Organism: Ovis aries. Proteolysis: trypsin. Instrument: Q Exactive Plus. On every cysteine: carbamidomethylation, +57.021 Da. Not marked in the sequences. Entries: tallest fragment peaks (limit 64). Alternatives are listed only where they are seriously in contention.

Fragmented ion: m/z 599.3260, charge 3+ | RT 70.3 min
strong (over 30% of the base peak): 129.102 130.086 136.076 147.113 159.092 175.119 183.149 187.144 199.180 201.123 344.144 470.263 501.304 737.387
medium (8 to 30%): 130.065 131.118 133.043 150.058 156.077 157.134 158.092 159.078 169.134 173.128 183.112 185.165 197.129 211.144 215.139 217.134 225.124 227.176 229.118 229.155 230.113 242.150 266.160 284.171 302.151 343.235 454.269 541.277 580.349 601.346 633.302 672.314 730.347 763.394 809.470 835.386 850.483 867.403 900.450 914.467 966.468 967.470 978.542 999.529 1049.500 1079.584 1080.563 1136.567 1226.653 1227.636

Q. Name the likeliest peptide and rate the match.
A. LLDDIFTQLHQEPVK
Match probability: 99%

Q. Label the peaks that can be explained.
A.
129.102,y1-H2O+
130.086,y1-NH3+
147.113,y1+
199.180,a2+
227.176,b2+
229.155,y2-NH3+
343.235,y3+
344.144,internal LDD
454.269,y4-H2O+
737.387,y6+
850.483,y7+
978.542,y8+
1079.584,y9+
1226.653,y10+

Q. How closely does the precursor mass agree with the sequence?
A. The theoretical m/z is 599.3245, which gives an error of +2.5 ppm.

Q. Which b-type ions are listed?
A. b2.

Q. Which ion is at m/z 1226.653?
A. The m/z 1226.653 peak is y10+, meaning the last 10 residues (FTQLHQEPVK), charge 1+.

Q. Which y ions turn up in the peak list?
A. y1, y3, y6, y7, y8, y9 and y10.